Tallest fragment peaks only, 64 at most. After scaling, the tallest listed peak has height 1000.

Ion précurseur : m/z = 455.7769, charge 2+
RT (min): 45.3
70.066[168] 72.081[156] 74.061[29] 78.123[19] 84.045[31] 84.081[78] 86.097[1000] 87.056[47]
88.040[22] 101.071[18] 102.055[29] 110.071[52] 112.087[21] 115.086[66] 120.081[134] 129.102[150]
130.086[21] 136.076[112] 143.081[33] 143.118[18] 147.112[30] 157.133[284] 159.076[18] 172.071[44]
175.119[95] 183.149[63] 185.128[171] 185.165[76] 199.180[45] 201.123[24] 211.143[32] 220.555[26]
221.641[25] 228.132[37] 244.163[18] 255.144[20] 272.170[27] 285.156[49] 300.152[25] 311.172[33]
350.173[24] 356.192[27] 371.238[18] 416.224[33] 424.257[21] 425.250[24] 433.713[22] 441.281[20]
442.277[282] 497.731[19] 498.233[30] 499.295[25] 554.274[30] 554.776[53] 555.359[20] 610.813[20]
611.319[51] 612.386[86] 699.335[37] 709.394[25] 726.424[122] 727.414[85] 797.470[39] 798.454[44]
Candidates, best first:
  LANGLPLGR [99%]
Modifications: none; Calculated mass: 909.5396 Da; Precursor mass error: -0.4 ppm; Species: Homo sapiens; Neutral mass: 909.539 Da; Order not shown by the fragments: P6-G8
Matched peaks:
86.097 imm L/I
157.133 a2
442.277 y4
185.128 b2
70.066 imm P
726.424 y7
175.119 y1
612.386 y6
183.149 internal LP-28
285.156 internal NGL
87.056 imm N
172.071 internal NG
797.470 y8
211.143 internal LP
356.192 b4
709.394 y7-17
221.641 y4^2
425.250 y4-17
112.087 imm R-17
555.359 y5

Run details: Species: Homo sapiens. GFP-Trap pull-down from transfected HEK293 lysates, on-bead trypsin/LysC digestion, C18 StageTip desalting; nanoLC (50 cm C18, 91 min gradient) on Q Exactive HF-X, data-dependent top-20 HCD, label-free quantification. The sample: strain: HEK293; material: cell lysate; extract: GFP-Trap affinity pull-down. The peptides come from proteins digested with trypsin. Spectra were acquired by HCD fragmentation; the instrument was Q Exactive HF-X.